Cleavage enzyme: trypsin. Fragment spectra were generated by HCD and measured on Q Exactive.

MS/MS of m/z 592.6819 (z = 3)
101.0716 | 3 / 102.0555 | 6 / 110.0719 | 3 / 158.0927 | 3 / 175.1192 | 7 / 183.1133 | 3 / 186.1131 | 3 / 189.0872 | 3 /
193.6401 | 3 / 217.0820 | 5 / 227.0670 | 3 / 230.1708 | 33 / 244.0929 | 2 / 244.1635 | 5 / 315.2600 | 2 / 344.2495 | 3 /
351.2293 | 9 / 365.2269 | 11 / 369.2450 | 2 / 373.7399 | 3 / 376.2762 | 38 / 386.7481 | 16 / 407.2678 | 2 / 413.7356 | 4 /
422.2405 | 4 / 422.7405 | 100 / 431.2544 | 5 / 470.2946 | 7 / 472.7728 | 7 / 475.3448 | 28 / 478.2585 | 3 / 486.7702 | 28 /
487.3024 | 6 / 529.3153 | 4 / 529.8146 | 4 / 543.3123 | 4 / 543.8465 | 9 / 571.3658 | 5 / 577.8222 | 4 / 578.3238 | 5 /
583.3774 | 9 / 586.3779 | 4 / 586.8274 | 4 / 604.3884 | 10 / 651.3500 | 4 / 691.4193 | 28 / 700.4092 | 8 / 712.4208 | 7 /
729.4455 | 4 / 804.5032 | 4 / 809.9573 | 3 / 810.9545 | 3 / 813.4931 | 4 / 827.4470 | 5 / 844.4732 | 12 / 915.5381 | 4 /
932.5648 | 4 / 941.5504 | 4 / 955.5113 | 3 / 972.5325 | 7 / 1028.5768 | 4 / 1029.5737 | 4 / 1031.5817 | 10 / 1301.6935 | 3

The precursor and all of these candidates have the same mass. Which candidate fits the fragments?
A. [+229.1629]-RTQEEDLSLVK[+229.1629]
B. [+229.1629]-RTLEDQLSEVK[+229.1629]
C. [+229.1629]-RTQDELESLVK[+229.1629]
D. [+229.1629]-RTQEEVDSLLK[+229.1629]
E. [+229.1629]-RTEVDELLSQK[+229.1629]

B
Ion matches (b and y): 6 for A, 18 for B, 9 for C, 6 for D and 3 for E.

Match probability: 0.99
Interpreted peaks:
imm. Q: 101.0716
imm. E: 102.0555
int. SE-28: 189.0872
b1(2+): 193.6401
int. SE: 217.0820
intact tag: 230.1708
int. DQ: 244.0929
b2(2+): 244.1635
b4(2+): 365.2269
y1: 376.2762
b5-18(2+): 413.7356
b5(2+): 422.7405
b2-17: 470.2946
y2: 475.3448
b6-17(2+): 478.2585
b6(2+): 486.7702
b7(2+): 543.3123
b8-18(2+): 577.8222
b8-18(2+) isotope: 578.3238
b3-17: 583.3774
y3-18: 586.3779
b8(2+): 586.8274
y3: 604.3884
b9(2+): 651.3500
y4: 691.4193
b4-17: 712.4208
b4: 729.4455
y5: 804.5032
b5-17: 827.4470
b5: 844.4732
y6-17: 915.5381
y6: 932.5648
b6-17: 955.5113
b6: 972.5325
y7-18: 1029.5737
b9: 1301.6935